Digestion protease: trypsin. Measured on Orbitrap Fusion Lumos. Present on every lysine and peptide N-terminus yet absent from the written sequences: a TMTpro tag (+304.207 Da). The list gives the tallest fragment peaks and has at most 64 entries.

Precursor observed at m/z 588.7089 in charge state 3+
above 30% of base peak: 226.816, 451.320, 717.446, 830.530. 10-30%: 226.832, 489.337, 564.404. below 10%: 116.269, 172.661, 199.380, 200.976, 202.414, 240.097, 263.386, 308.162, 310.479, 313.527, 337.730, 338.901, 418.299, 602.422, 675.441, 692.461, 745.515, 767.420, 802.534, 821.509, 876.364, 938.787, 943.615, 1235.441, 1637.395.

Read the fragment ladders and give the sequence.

With m/z 588.7089 and charge 3+, the precursor has a neutral mass of 1763.105 Da.

The y series goes from the C-terminus, and its starting value is water plus a proton (19.018):
y1 451.320: +432.302 = K(+304.21)
y2 564.404: +113.084 = L/I
y3 692.461: +128.057 = Q
y4 821.509: +129.048 = E
Gap between the last y ion and the whole peptide (MH+): 942.60 = a gap, not read here

b series from the N-terminal end, starting value H+ (1.007):
b1 418.299: +417.292 = L/I with the terminal +304.21
b2 489.337: +71.038 = A
b3 602.422: +113.085 = L/I
b4 717.446: +115.024 = D
b5 830.530: +113.084 = L/I
b6 943.615: +113.085 = L/I

The matching sequence is LALDLLEQIK, which has a calculated mass of 1763.105 Da. Caveat: nothing in these steps tells L from I.

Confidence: 99%
Labelled peaks: y1+ 451.320; y2+ 564.404; y3+ 692.461; y4+ 821.509; b1+ 418.299; b2+ 489.337; b3+ 602.422; b4+ 717.446; b5+ 830.530; b6+ 943.615; y3-NH3+ 675.441; a5+ 802.534